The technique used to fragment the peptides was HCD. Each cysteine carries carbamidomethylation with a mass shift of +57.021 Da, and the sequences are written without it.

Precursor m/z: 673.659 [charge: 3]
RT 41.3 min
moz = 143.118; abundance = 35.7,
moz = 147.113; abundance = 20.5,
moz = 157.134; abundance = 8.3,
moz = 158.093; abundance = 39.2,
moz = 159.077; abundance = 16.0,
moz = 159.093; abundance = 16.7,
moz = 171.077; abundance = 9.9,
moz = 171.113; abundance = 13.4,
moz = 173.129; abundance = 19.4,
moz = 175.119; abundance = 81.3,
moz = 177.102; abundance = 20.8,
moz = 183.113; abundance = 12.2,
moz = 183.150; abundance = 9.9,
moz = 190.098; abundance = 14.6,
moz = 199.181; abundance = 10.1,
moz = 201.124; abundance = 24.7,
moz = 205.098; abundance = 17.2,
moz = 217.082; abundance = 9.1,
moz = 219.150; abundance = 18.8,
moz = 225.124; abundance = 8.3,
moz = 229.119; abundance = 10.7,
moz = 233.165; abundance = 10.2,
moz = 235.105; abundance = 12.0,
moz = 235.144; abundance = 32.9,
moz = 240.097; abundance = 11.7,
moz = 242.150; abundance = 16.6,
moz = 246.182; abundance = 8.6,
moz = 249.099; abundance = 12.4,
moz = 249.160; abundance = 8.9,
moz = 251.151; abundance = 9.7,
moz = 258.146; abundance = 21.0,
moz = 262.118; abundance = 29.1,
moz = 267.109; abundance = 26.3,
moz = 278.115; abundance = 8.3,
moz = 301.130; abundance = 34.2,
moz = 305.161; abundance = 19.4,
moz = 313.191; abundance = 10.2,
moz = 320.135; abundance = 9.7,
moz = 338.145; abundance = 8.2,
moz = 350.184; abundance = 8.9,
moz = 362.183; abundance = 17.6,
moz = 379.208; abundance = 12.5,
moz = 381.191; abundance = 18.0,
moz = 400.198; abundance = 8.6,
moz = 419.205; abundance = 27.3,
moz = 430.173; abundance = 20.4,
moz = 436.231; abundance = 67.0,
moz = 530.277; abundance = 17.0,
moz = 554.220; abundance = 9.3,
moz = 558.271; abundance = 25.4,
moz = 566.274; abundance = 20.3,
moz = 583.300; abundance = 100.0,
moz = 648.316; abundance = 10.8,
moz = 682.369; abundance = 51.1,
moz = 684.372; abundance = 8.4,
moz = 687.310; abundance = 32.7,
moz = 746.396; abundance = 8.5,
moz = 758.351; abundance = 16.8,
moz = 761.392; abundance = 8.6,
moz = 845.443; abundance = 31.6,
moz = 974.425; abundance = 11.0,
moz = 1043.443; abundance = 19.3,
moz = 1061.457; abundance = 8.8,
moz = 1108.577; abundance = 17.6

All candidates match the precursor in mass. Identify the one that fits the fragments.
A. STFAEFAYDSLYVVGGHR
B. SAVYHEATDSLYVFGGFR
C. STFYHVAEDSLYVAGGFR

B: SAVYHEATDSLYVFGGFR. Matches (b and y ions) = 1 for A, 12 for B and 3 for C.

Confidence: secure, 99%
Interpreted peaks:
175.119,y1
379.208,y3
436.231,y4
583.300,y5
682.369,y6
159.077,b2
258.146,b3
558.271,b5
687.310,b6
758.351,b7
974.425,b9
1061.457,b10
158.093,y1-NH3
305.161,y2-NH3
362.183,y3-NH3
419.205,y4-NH3
566.274,y5-NH3
1043.443,b10-H2O
530.277,a5
143.118,internal AV-CO
171.113,internal AV
173.129,internal SL-CO
177.102,internal FG-CO
183.113,internal SL-H2O
201.124,internal SL
205.098,internal FG
217.082,internal TD
249.099,internal HE-H2O
262.118,internal FGG
267.109,internal HE
301.130,internal YH
320.135,internal HEA-H2O
338.145,internal HEA
400.198,internal VYH
430.173,internal YHE